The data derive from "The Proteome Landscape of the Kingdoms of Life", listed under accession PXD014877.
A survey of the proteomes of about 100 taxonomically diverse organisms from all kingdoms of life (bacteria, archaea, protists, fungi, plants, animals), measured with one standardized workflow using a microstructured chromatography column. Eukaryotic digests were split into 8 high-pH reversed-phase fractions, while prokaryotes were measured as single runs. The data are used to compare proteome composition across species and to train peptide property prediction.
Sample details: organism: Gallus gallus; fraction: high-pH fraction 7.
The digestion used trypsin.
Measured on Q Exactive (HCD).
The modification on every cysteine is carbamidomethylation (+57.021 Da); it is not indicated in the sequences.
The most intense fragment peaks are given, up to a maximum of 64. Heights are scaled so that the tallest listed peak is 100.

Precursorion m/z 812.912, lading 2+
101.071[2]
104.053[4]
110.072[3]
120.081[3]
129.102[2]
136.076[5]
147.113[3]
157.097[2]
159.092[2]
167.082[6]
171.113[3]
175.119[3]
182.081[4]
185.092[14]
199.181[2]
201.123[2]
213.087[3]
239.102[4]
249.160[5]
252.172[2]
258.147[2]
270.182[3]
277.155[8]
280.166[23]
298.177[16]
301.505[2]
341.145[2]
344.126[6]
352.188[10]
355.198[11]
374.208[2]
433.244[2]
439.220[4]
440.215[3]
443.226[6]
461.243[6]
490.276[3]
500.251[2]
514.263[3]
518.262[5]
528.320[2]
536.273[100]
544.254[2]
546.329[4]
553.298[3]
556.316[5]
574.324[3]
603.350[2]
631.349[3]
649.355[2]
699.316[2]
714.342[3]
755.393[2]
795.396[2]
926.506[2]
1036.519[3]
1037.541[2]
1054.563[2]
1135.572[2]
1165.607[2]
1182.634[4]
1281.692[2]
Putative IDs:
  DPMVQQIWIHTEK	high
Modified residues: none; Intensity explained: 18%; Bond coverage: 8 of 12; Organism: Gallus gallus
Peak identities:
101.071 imm Q
104.053 imm M
110.072 imm H
129.102 y1-H2O+
147.113 y1+
159.092 imm W
185.092 a2+
213.087 b2+
258.147 y2-H2O+
344.126 b3+
514.263 y4+
699.316 b6+
755.393 y12++
926.506 y7+
1037.541 y8-NH3+
1054.563 y8+
1165.607 y9-NH3+
1182.634 y9+
1281.692 y10+